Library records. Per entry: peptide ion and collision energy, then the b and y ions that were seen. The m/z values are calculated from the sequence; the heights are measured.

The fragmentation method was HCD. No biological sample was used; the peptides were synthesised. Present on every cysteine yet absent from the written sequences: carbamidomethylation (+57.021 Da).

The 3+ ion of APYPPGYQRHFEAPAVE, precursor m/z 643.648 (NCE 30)
841.907 [100] (b15^2)
757.862 [69] (b13^2)
148.060 [64] (y1)
799.392 [33] (y14^2)
169.097 [29] (b2)
247.129 [28] (y2)
722.344 [28] (b12^2)
592.296 [19] (y10^2)
806.389 [18] (b14^2)
891.442 [17] (b16^2)
332.160 [10] (b3)
415.219 [10] (y4)
880.923 [7] (y15^2)
673.828 [6] (y11^2)
750.865 [6] (y13^2)
429.213 [5] (b4)
1183.585 [5] (y10)
657.823 [3] (b11^2)
762.367 [3] (y7)

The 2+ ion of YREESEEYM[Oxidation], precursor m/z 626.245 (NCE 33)
166.053 [100] (y1)
923.374 [88] (b7)
329.117 [43] (y2)
1086.438 [31] (b8)
794.332 [26] (b6)
578.257 [10] (b4)
665.289 [7] (b5)
320.172 [3] (b2)
449.214 [2] (b3)
462.191 [1] (b7^2)

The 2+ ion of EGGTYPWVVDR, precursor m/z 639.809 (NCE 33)
771.415 [100] (y6)
386.211 [17] (y6^2)
934.478 [14] (y7)
175.119 [12] (y1)
488.283 [12] (y4)
674.362 [12] (y5)
389.214 [10] (y3)
290.146 [4] (y2)
345.140 [4] (b4)
467.743 [3] (y7^2)
1035.526 [3] (y8)
1092.547 [3] (y9)
244.093 [2] (b3)
1149.569 [2] (y10)
187.071 [1] (b2)